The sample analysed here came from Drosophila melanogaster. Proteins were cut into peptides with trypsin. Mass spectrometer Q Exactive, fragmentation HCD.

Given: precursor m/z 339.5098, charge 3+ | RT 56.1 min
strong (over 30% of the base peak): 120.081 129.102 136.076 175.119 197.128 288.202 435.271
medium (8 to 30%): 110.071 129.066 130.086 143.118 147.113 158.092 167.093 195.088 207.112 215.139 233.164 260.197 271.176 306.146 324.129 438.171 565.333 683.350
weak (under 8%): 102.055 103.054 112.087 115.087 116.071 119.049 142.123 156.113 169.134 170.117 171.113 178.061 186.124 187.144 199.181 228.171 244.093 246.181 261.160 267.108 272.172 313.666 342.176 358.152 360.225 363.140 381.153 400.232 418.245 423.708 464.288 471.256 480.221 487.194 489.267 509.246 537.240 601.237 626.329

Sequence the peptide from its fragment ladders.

The uncharged mass of the precursor at m/z 339.5098 (3+) is 1015.508 Da.

y series, C-terminal residue first, counted from water plus a proton (19.018):
y1 147.113: +128.095 = K
y2 246.181: +99.068 = V
y3 360.225: +114.044 = N
y4 489.267: +129.042 = E
y5 626.329: +137.062 = H
y6 683.350: +57.021 = G
MH+ - last y ion: 333.16 = a gap that fits F + W (order open)

Combined: <333.16>GHENVK. These steps give only the mass of each gap.

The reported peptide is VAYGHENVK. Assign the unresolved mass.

333.16: VAY, 333.169 by calculation
Peptide mass: 1015.509 Da (calculated).

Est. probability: 0.99
Annotation:
m/z 102.06: imm(E)
m/z 110.07: imm(H)
m/z 129.10: y1-H2O
m/z 130.09: y1-NH3
m/z 136.08: imm(Y)
m/z 143.12: a2
m/z 147.11: y1
m/z 171.11: b2
m/z 228.17: y2-H2O
m/z 246.18: y2
m/z 313.67: y5^2
m/z 324.13: internal GHE
m/z 342.18: y6^2
m/z 358.15: internal YGH
m/z 360.23: y3
m/z 363.14: internal HEN-H2O
m/z 381.15: internal HEN
m/z 423.71: y7^2
m/z 438.17: internal GHEN
m/z 471.26: y4-H2O
m/z 480.22: internal HENV
m/z 487.19: internal YGHE
m/z 489.27: y4
m/z 626.33: y5
m/z 683.35: y6